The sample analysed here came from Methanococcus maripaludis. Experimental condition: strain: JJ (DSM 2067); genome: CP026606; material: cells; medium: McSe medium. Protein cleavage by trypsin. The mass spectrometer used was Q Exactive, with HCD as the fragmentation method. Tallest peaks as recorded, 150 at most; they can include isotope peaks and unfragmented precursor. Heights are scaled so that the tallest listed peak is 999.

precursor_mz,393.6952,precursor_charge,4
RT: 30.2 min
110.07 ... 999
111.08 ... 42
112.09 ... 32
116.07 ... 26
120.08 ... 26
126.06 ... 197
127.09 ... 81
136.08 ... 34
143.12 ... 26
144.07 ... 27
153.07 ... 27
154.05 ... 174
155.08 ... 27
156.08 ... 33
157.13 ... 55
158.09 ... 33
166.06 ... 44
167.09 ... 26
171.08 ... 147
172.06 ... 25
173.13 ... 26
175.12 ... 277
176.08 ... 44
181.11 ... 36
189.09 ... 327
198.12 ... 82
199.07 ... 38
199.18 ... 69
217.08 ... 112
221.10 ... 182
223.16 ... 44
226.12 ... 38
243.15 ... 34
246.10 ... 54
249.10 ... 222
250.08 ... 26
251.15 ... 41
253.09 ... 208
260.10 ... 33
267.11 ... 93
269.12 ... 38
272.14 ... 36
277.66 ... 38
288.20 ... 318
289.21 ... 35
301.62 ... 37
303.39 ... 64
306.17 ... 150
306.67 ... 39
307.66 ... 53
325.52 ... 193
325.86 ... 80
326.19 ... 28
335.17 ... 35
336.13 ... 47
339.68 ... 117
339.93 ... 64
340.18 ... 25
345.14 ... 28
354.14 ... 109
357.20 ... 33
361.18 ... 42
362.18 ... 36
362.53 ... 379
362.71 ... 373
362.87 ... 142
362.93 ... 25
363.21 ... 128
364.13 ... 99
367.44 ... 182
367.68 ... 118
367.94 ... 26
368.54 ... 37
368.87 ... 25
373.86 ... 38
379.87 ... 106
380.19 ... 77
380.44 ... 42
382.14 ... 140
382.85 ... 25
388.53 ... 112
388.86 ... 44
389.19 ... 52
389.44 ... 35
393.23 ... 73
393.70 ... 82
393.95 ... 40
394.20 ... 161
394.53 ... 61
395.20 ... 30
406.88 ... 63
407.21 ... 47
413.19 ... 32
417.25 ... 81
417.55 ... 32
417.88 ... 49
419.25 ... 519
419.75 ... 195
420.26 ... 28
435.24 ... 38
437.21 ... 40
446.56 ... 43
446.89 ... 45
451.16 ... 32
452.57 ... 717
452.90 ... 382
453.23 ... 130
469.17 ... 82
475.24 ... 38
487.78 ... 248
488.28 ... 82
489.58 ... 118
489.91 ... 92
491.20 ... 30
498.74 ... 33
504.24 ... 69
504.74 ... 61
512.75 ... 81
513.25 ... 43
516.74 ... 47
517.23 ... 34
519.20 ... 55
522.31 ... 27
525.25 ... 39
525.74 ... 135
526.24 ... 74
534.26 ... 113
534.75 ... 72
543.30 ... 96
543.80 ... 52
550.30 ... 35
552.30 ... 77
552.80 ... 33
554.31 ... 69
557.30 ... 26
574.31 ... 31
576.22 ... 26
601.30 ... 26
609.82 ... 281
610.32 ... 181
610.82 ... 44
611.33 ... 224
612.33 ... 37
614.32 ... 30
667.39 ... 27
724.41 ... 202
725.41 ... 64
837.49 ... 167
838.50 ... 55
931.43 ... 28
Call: SEHDEHLIH[Carbamidomethyl]EIR
Posterior probability: 75%
Also possible: none found
Neutral mass: 1570.752 Da
Ions assigned: 175.12 is y(1)+, 288.20 is y(2)+, 417.25 is y(3)+, 611.33 is y(4)+, 306.17 is y(4)++, 724.41 is y(5)+, 362.71 is y(5)++, 837.49 is y(6)+, 419.25 is y(6)++, 487.78 is y(7)++, 325.52 is y(7)+++, 552.30 is y(8)++, 368.54 is y(8)+++, 609.82 is y(9)++, 406.88 is y(9)+++, 452.57 is y(10)+++, 339.68 is y(10)++++, 217.08 is b(2)+, 354.14 is b(3)+, 469.17 is b(4)+, 158.09 is y(1)-NH3+, 543.30 is y(8)-H2O++, 601.30 is y(9)-NH3++, 199.07 is b(2)-H2O+, 336.13 is b(3)-H2O+, 451.16 is b(4)-H2O+, 189.09 is a(2)+, 389.19 is prec-H2O++++, 393.70 is prec++++, 223.16 is int(HL-CO), 249.10 is int(EH-H2O), 251.15 is int(HL), 253.09 is int(HD), 267.11 is int(EH), 364.13 is int(EHD-H2O), 382.14 is int(EHD), 437.21 is int(IH[Carbamidomethyl]E), 519.20 is int(HDEH), 550.30 is int(LIH[Carbamidomethyl]E), 110.07 is imm(H), 112.09 is imm(R-NH3), 111.08 is imm(H) M+1, 289.21 is y(2)+ M+1, 306.67 is y(4)++ M+1, 325.86 is y(7)+++ M+1, 326.19 is y(7)+++ M+2, 339.93 is y(10)++++ M+1, 340.18 is y(10)++++ M+2, 363.21 is y(5)++ M+1, 368.87 is y(8)+++ M+1, 389.44 is prec-H2O++++ M+1, 393.95 is prec++++ M+1, 407.21 is y(9)+++ M+1, 419.75 is y(6)++ M+1, 420.26 is y(6)++ M+2, 452.90 is y(10)+++ M+1, 453.23 is y(10)+++ M+2, 488.28 is y(7)++ M+1, 543.80 is y(8)-H2O++ M+1, 552.80 is y(8)++ M+1, 610.32 is y(9)++ M+1, 610.82 is y(9)++ M+2, 612.33 is y(4)+ M+1, 725.41 is y(5)+ M+1, 838.50 is y(6)+ M+1